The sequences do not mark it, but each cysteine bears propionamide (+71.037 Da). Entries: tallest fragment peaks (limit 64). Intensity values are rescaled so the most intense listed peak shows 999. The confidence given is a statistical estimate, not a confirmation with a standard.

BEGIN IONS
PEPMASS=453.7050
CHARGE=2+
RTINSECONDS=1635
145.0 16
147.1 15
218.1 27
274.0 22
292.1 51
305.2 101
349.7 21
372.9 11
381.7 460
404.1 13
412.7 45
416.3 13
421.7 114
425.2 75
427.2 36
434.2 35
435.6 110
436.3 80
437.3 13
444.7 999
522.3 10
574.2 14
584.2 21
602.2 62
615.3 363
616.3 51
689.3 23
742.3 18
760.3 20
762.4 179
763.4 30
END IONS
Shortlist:
  GSM[+15.9949]YFSAK (prob. 99%)
Mods: oxidation on M3
Theoretical neutral mass: 905.3953 Da
Mass error: +0.2 ppm
Intensity explained: 85%
Backbone bonds with an ion: 6 of 7
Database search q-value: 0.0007
From protein: Cell surface protein cwp19 (cwp19, Q183K2)
Position in protein: 363-370
Protein's organism: Clostridioides difficile
Neutral mass: 905.395 Da
Peak annotations: b2 (145.0) | y1 (147.1) | y2 (218.1) | b3-H2O (274.0) | b3 (292.1) | y3 (305.2) | y6++ (381.7) | y7++ (425.2) | a4 (427.2) | y4-H2O (434.2) | p-H2O++ (444.7) | b5-H2O (584.2) | b5 (602.2) | y5 (615.3) | y5 isotope (616.3) | b6 (689.3) | b7-H2O (742.3) | b7 (760.3) | y6 (762.4) | y6 isotope (763.4)

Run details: The sample derives from Clostridioides difficile 630. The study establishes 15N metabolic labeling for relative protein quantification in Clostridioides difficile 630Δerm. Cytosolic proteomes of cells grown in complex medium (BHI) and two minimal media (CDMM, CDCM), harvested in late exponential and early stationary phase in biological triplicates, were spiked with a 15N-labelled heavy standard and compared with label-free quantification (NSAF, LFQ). The protease here was trypsin. Measured on LTQ Orbitrap Velos (CID). Low-resolution MS/MS; allow 0.5 m/z on fragment masses.